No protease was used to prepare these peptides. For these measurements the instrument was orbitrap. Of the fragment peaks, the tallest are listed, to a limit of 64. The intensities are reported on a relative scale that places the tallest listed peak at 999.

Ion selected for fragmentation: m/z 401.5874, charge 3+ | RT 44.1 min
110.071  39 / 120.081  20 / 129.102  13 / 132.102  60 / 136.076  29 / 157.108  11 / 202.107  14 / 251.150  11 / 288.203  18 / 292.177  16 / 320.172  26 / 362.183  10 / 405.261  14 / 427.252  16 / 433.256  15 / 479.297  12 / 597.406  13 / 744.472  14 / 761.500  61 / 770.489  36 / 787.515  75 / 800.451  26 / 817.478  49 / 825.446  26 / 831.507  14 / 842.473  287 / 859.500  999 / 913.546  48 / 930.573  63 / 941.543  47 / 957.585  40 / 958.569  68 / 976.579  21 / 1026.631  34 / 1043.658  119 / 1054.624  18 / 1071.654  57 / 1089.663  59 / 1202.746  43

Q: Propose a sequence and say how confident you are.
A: RRKRFDVLL - secure, 99%

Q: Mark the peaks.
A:
m/z 132.102: y1
m/z 157.108: b2 2+
m/z 597.406: b4
m/z 744.472: b5
m/z 859.500: b6
m/z 958.569: b7
m/z 1071.654: b8
m/z 842.473: b6-NH3
m/z 941.543: b7-NH3
m/z 1054.624: b8-NH3
m/z 831.507: a6
m/z 930.573: a7
m/z 1043.658: a8
m/z 1202.746: parent
m/z 120.081: imm(F)

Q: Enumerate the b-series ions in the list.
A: b2, b4, b5, b6, b7 and b8.

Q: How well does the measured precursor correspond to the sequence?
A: The computed m/z is 401.5875; the error is therefore -0.3 ppm.

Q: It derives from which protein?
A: Ataxin-7 (ATXN7, O15265), residues 378 to 386.